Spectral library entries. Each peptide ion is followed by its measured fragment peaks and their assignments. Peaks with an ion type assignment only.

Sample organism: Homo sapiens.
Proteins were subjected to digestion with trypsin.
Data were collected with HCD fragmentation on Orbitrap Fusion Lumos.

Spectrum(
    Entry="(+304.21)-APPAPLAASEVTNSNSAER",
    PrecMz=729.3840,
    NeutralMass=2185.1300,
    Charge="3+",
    Mz=np.array([175.119, 183.149, 211.144, 217.081, 266.149, 282.181, 304.161, 353.218, 375.198, 376.251, 462.230, 473.304, 547.323, 576.273, 613.399, 641.394, 663.305, 760.321, 777.347, 851.531, 861.370, 878.395, 922.567, 960.438, 977.464, 993.606, 1088.494, 1106.506, 1175.528, 1176.516, 1193.538, 1246.564, 1264.575, 1317.602, 1335.612, 1448.699]),
    abundance=np.array([9, 11, 7, 2, 2, 15, 2, 4, 2, 33, 2, 4, 3, 4, 5, 100, 8, 3, 14, 4, 5, 35, 3, 3, 25, 2, 2, 15, 3, 4, 23, 3, 13, 2, 10, 2]),
    assignment=["y1", "internal-PL-CO", "internal-PL", "internal-SE", "internal-PPA", "internal-APL", "y2", "internal-APLA", "y3", "b1", "y4", "b2", "internal-PPAPLA", "y5", "a4", "b4", "y6", "y7-NH3", "y7", "b6", "y8-NH3", "y8", "b7", "y9-NH3", "y9", "b8", "y10-H2O", "y10", "y11-H2O", "y11-NH3", "y11", "y12-H2O", "y12", "y13-H2O", "y13", "y14"]
)
Confidence: near certain

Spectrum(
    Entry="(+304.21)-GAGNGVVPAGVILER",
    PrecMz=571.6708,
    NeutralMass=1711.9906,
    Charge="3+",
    Mz=np.array([141.102, 169.097, 172.072, 175.119, 226.118, 304.161, 325.187, 362.236, 400.219, 417.245, 427.758, 433.273, 438.271, 477.292, 490.295, 530.329, 551.355, 604.338, 629.398, 633.364, 643.349, 661.359, 686.419, 732.432, 743.401, 757.456, 760.427, 831.501, 836.498, 837.484, 854.508, 859.496, 953.576]),
    abundance=np.array([7, 3, 3, 8, 6, 1, 8, 3, 2, 3, 15, 10, 4, 1, 8, 8, 2, 6, 2, 3, 3, 74, 22, 14, 3, 21, 44, 2, 2, 3, 100, 11, 15]),
    assignment=["internal-PA-CO", "internal-PA", "internal-GN", "y1", "internal-PAG", "y2", "internal-VPAG", "b1", "y3-NH3", "y3", "y8 2+", "b2", "internal-PAGVI", "y9 2+", "b3", "y4", "internal-PAGVIL", "b4", "y5", "a5", "b5-H2O", "b5", "y6", "a6", "b6-NH3", "y7", "b6", "a7", "y8-H2O", "y8-NH3", "y8", "b7", "y9"]
)
Confidence: near certain

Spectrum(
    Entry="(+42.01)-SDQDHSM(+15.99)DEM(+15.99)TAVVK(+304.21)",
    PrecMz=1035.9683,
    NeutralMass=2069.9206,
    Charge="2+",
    Mz=np.array([110.071, 305.214, 359.119, 451.320, 550.388, 597.225, 625.220, 649.456, 684.257, 694.241, 712.252, 720.493, 760.391, 792.390, 795.290, 821.540, 841.278, 859.286, 904.578, 910.316, 968.578, 974.314, 1003.968, 1026.962, 1033.620, 1039.358, 1097.619, 1103.357, 1148.648, 1186.392, 1212.647, 1295.682, 1358.478, 1382.715, 1457.549, 1556.617]),
    abundance=np.array([29, 6, 6, 100, 71, 31, 42, 38, 13, 10, 34, 41, 25, 8, 8, 24, 6, 7, 24, 23, 10, 22, 93, 9, 14, 18, 7, 14, 15, 7, 11, 13, 11, 21, 14, 11]),
    assignment=["immonium H", "whole tag", "internal-DQD", "y1", "y2", "a5", "b5", "y3", "a6", "b6-H2O", "b6", "y4", "y11-CH4SO 2+", "y11 2+", "b7-CH4SO", "y5", "b7-H2O", "b7", "y6-CH4SO", "b8-CH4SO", "y6", "b8", "parent-CH4SO 2+", "parent-H2O 2+", "y7-CH4SO", "b9-CH4SO", "y7", "b9", "y8-CH4SO", "b10-CH4SO", "y8", "y9-CH4SO", "b12-CH4SO", "y10-CH4SO", "b13-CH4SO", "b14-CH4SO"]
)
Confidence: near certain

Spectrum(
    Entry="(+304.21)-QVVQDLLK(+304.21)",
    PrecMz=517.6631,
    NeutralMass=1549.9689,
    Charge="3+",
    Mz=np.array([228.134, 244.092, 305.214, 343.160, 357.176, 405.278, 433.273, 451.320, 504.346, 532.341, 564.404, 603.415, 631.409, 677.487, 759.468, 792.514, 857.467, 874.495, 903.548, 920.573, 987.578]),
    abundance=np.array([4, 26, 10, 10, 3, 3, 56, 90, 11, 100, 67, 5, 53, 10, 5, 11, 3, 57, 2, 4, 5]),
    assignment=["internal-VQ", "internal-QD", "whole tag", "internal-VQD", "internal-QDL", "a1", "b1", "y1", "a2", "b2", "y2", "a3", "b3", "y3", "b4", "y4", "b5-NH3", "b5", "y5-NH3", "y5", "b6"]
)
Confidence: near certain